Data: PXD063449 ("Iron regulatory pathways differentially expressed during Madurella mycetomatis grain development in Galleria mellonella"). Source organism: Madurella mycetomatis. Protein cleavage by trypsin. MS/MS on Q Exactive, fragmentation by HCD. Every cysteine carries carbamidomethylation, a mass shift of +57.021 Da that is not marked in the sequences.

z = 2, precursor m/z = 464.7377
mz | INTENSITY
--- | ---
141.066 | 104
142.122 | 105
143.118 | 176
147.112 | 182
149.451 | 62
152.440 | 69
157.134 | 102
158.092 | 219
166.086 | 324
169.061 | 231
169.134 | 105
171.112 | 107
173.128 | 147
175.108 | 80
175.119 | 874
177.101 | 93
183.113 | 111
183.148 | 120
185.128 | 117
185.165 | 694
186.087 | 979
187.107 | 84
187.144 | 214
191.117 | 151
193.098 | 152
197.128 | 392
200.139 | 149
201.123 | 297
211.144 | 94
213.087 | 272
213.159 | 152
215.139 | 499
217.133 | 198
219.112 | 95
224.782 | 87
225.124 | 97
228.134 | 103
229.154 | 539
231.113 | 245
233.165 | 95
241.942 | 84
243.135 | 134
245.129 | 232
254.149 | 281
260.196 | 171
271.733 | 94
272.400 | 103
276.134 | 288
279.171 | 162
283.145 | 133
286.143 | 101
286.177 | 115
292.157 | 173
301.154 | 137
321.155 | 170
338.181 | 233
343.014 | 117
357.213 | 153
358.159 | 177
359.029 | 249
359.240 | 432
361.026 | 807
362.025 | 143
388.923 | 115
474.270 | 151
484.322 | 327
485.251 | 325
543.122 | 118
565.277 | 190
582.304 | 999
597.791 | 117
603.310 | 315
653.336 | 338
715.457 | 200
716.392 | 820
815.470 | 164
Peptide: GAFAPFYR
Chance of being right: 99%
Formula: C46H61N11O10
Monoisotopic mass: 927.4603 Da
Explained intensity: 21%
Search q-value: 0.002
Species: Madurella mycetomatis
Residues whose order the peaks leave open: G1-F3
Labelled peaks:
158.092 y1-NH3
175.119 y1
276.134 b3
283.145 y4-NH3²⁺
321.155 y2-NH3
338.181 y2
485.251 y3
565.277 y4-NH3
582.304 y4
653.336 y5